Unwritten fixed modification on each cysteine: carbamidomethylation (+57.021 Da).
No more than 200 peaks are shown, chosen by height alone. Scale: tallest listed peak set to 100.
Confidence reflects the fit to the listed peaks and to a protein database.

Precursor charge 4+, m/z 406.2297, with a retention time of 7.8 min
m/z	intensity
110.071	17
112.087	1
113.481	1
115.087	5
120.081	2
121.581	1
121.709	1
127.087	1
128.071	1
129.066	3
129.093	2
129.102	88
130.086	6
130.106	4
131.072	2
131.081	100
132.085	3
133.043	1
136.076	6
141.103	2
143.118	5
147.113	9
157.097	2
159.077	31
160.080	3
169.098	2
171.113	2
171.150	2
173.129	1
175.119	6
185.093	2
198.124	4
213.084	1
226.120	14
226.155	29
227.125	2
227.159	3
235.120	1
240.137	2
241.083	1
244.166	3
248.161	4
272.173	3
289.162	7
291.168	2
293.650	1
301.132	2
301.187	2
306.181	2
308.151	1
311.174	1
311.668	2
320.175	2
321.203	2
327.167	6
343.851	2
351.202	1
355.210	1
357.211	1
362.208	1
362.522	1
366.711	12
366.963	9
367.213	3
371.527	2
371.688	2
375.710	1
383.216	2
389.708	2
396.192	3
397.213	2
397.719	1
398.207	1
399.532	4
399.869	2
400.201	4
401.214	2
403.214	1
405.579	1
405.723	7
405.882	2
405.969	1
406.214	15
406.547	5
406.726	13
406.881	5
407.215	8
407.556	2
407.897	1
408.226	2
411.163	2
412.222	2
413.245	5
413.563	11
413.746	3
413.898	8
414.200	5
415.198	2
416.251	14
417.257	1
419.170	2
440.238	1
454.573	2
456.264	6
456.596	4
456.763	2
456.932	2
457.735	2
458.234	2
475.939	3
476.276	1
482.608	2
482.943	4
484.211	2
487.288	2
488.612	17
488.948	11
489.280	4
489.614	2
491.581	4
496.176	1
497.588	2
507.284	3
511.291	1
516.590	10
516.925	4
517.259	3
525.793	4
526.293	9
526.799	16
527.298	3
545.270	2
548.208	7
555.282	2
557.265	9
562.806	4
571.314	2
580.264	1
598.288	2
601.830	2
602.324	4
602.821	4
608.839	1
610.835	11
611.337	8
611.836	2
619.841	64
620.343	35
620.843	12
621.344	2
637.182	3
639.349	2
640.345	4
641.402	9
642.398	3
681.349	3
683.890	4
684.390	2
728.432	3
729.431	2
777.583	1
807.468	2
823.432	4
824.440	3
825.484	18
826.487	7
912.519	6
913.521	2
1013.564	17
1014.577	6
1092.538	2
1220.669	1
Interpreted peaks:
- 147.113: y1
- 248.161: y2
- 416.251: y4
- 641.402: y6
- 321.203: y6 2+
- 728.432: y7
- 825.484: y8
- 413.245: y8 2+
- 912.519: y9
- 1013.564: y10
- 507.284: y10 2+
- 571.314: y11 2+
- 619.841: y12 2+
- 413.563: y12 3+
- 683.890: y13 2+
- 456.264: y13 3+
- 488.612: y14 3+
- 366.711: y14 4+
- 159.077: b2
- 129.102: y1-H2O
- 130.086: y1-NH3
- 301.187: y3-H2O
- 807.468: y8-H2O
- 562.806: y11-NH3 2+
- 1220.669: y12-H2O
- 610.835: y12-H2O 2+
- 131.081: a2
- 141.103: int AP-CO
- 157.097: int SP-CO
- 169.098: int AP
- 185.093: int SP
- 198.124: int PQ-CO
- 226.120: int PQ
- 226.155: int PK
- 327.167: int PQT
- 414.200: int PQTS
- 598.288: int PQTSPS
- 639.349: int PKPQTS
- 130.106: y1-H2O M+1
- 132.085: a2 M+1
- 160.080: b2 M+1
- 227.125: int PQ M+1
- 227.159: int PK M+1
- 366.963: y14 4+ M+1
- 367.213: y14 4+ M+2
- 413.746: y8 2+ M+1
- 413.898: y12 3+ M+1
- 417.257: y4 M+1
- 456.596: y13 3+ M+1
- 456.932: y13 3+ M+2
- 488.948: y14 3+ M+1
- 489.280: y14 3+ M+2
- 489.614: y14 3+ M+3
- 611.337: y12-H2O 2+ M+1
- 611.836: y12-H2O 2+ M+2
- 620.343: y12 2+ M+1
- 620.843: y12 2+ M+2
- 621.344: y12 2+ M+3
- 684.390: y13 2+ M+1
- 729.431: y7 M+1
- 826.487: y8 M+1
- 913.521: y9 M+1
Best match: SAPKPQTSPSPKPATK
Match probability: 99%
Modifications: none; Theoretical neutral mass: 1620.8835 Da; Matched intensity: 66%; Protein: Adenylyl cyclase-associated protein 1 (Cap1, P40124); Organism: Mus musculus; Neutral mass: 1620.890 Da; Specificity: one end was not made by the enzyme

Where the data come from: The specimen is from Mus musculus. Recorded for this sample: material: primary myoblasts; genotype: floxed control (Tnf flox); time: 2 days differentiation; extract: cytoplasmic protein fraction. For digestion, trypsin was used. Fragmentation was carried out by HCD, with Orbitrap Exploris 480 as the instrument.